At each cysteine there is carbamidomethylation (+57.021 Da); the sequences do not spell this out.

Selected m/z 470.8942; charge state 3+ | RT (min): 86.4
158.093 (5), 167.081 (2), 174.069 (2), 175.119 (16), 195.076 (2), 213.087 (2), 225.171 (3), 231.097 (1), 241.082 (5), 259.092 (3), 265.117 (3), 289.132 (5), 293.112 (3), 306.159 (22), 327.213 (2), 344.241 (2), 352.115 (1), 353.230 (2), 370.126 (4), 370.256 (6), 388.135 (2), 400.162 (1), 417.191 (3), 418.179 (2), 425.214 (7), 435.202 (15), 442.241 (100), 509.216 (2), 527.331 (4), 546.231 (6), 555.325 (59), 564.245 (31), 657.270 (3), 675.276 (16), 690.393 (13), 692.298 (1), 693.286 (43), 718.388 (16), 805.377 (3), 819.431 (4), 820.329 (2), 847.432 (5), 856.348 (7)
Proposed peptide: IVSDFREEMER
Conf.: 0.80
Competing matches: IVSDRFEEMER - 0.05; something unlisted - 0.15
Measured neutral mass: 1409.661 Da
Ions assigned under the best match: y5 693.286, y4 564.245, b6 718.388, y5-H2O 675.276, y1 175.119, y3 435.202, a6 690.393, y4-H2O 546.231, y1-NH3 158.093, b7 847.432, a7 819.431, y3-H2O 417.191, y3-NH3 418.179

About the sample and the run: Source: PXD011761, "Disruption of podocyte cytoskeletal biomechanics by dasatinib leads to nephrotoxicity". Derived from Mus musculus. Conditions of this sample: strain: conditionally immortalized mouse podocyte line; material: differentiated podocytes (cultured cells); treatment: dasatinib; dose: 2 µM; time: 1 h treatment; extract: phosphotyrosine immunoprecipitation, in-gel trypsin digest. The digest was prepared with trypsin. Source instrument: Q Exactive.